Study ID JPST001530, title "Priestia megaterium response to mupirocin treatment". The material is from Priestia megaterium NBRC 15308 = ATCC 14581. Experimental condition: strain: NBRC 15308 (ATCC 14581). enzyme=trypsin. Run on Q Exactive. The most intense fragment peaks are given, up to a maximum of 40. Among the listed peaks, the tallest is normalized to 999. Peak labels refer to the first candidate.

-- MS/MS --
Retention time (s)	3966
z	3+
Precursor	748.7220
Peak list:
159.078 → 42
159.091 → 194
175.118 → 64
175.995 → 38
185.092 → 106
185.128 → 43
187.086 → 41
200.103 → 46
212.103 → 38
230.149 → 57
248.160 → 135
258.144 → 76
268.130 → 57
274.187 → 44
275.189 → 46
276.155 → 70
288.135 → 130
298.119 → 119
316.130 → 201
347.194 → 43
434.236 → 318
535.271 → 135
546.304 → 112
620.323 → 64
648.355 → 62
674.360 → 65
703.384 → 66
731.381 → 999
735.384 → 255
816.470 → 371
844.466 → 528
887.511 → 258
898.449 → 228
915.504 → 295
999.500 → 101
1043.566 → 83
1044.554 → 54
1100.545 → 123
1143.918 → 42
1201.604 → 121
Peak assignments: {"276.16": "y2 +EK", "347.19": "y3 +A", "535.27": "y5 +TS", "648.36": "y6 +L", "735.38": "y7 +S", "898.45": "y8 +Y", "999.50": "y9 +T", "1100.55": "y10 +T", "1201.60": "y11 +T", "546.30": "b4", "674.36": "b6 +GA", "731.38": "b7 +G", "844.47": "b8 +L", "915.50": "b9 +A", "1043.57": "b10 +Q", "258.14": "y2-H2O", "703.38": "a7", "816.47": "a8", "887.51": "a9", "159.08": "int(SA)", "185.13": "int(LA)", "200.10": "int(AQ)"}
Peptide: RFLEGAGLAQTTTYSLTSAEK
Reliability: secure
Modified residues: none
Molecular formula: C98H158N26O34
Precursor mass error: +0.4 ppm
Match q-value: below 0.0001
Protein: Phenylalanine--tRNA ligase beta subunit (pheT, A0A0B6B011)
Residues: 508-528